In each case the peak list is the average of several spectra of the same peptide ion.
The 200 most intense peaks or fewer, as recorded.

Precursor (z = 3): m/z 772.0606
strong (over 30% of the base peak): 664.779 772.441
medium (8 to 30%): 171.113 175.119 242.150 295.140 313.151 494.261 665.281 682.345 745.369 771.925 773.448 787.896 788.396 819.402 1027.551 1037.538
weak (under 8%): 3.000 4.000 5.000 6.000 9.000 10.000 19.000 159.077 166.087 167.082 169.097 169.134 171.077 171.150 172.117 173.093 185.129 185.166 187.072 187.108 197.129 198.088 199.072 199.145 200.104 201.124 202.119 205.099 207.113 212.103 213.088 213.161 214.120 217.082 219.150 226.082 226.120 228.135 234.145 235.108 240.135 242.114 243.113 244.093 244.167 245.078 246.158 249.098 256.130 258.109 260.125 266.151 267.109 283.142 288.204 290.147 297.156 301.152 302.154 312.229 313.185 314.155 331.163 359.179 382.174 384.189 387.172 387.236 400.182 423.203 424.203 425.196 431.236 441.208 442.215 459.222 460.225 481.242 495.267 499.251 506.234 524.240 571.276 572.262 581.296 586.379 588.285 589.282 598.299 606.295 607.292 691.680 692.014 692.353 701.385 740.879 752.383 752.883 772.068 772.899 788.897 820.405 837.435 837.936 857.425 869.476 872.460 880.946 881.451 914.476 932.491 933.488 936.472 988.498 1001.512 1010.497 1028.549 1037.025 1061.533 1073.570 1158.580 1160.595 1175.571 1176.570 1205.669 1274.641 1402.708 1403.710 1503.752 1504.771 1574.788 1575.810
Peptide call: VAAPSQSVATGAVNEIHTSPYSK [99%]
Modified residues: none
Elemental formula: C100H160N28O35
Cleavages seen: 17 of 22
Protein match: Sulfite reductase [NADPH] flavoprotein alpha-component (cysJ, P38038)
Protein positions: 211-233
Taxon: Escherichia coli
Order not fixed by the main ion series: V1-A2, S5-Q6, G11-A12, P20-Y21, S22-K23
Peak assignments:
mz,ion
171.113,b(2)
313.151,internal PSQ
819.402,y(7)
494.261,y(4)
295.140,internal PSQ-H2O
787.896,y(15)++
242.150,b(3)
682.345,y(6)
788.396,y(15)++ isotope
1037.538,y(20)++ isotope
692.014,y(20)+++ isotope
691.680,y(20)+++
1175.571,y(10)
301.152,internal ATGA
581.296,y(5)
1574.788,y(15)
880.946,y(17)++
234.145,y(2)
481.242,internal EIHT
881.451,y(17)++ isotope
314.155,internal PSQ isotope
1503.752,y(14)
772.068,p+++
1176.570,y(10) isotope
692.353,y(20)+++ 2nd isotope
400.182,internal PSQS
1402.708,y(13)
499.251,internal PSQSV
1403.710,y(13) isotope
820.405,y(7) isotope
932.491,y(8)
788.897,y(15)++ 2nd isotope
752.383,y(14)++
752.883,y(14)++ isotope
1037.025,y(20)++
384.189,internal APSQ
1575.810,y(15) isotope
1274.641,y(11)
495.267,y(4) isotope
936.472,y(18)-NH3++
837.435,y(16)++
1504.771,y(14) isotope
588.285,y(10)++
933.488,y(8) isotope
1061.533,y(9)
988.498,y(19)++
914.476,y(8)-H2O
240.135,internal AAP
837.936,y(16)++ isotope
423.203,internal HTSP
302.154,internal ATGA isotope
172.117,b(2) isotope
228.135,internal GAV
256.130,internal APS

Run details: Species: Escherichia coli. Frag. method: HCD.